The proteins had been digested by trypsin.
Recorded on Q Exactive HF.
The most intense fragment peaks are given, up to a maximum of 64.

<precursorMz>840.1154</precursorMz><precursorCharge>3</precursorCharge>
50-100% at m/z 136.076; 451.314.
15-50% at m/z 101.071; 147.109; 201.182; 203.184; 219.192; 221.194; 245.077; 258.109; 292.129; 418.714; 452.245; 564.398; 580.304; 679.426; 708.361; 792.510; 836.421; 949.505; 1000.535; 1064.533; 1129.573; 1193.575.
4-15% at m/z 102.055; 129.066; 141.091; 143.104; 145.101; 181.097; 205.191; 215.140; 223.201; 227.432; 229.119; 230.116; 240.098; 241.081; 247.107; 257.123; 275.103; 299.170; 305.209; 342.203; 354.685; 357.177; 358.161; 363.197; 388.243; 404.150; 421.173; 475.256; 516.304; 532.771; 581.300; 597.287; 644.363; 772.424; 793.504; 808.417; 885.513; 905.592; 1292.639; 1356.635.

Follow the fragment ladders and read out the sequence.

The precursor is at m/z 840.1154, its charge is 3+, and its neutral mass is 2517.324 Da.

The y series goes from the C-terminus, and its starting value is water plus a proton (19.018):
y1 451.314: +432.296 = K(+304.21)
y2 564.398: +113.084 = L/I
y3 679.426: +115.028 = D
y4 792.510: +113.084 = L/I
y5 905.592: +113.082 = L/I
MH+ minus the last y ion: 1612.74 = a stretch that the mass alone does not identify

b ladder from the N-terminus, baseline proton = 1.007:
b1 452.245: +451.238 = M(+15.99) with the terminal +304.21
b2 580.304: +128.059 = Q
b3 708.361: +128.057 = Q
b4 836.421: +128.060 = Q
b5 949.505: +113.084 = L/I
b6 1064.533: +115.028 = D
b7 1193.575: +129.042 = E
b8 1356.635: +163.060 = Y

Joining the ladders at b 1356.635 and y 905.592: 257.11 = a gap that may be A + W, or E + Q (this step gives no order)

That gives [+304.2054]-M[+15.9949]QQQLDEY[257.11 Da]LLDLK[+304.2054]; these steps do not settle the rest. L stands for leucine or isoleucine, which have the same mass.

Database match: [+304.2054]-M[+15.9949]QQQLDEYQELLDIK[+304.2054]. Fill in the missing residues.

257.11 Da is QE, whose residues add up to 257.101.
Total: 2517.325 Da calculated, 2517.324 Da from the precursor.

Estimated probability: 99%
Peak annotations: 136.076: imm. Y; 451.314: y(1); 452.245: b(1); 564.398: y(2); 679.426: y(3); 1193.575: b(7); 836.421: b(4); 708.361: b(3); 792.510: y(4); 1064.533: b(6); 101.071: imm. Q; 580.304: b(2); 949.505: b(5); 258.109: QE internal; 292.129: YQ internal; 1000.535: b(6)-64; 245.077: DE internal; 1129.573: b(7)-64; 772.424: b(4)-64; 305.209: whole tag; 240.098: QE-18 internal; 388.243: y(4)-17^2; 229.119: LD internal; 102.055: imm. E; 644.363: b(3)-64; 421.173: EYQ internal; 905.592: y(5); 358.161: LDE internal; 516.304: b(2)-64; 257.123: QQ internal; 1356.635: b(8); 342.203: LLD internal; 357.177: QLD internal; 1292.639: b(8)-64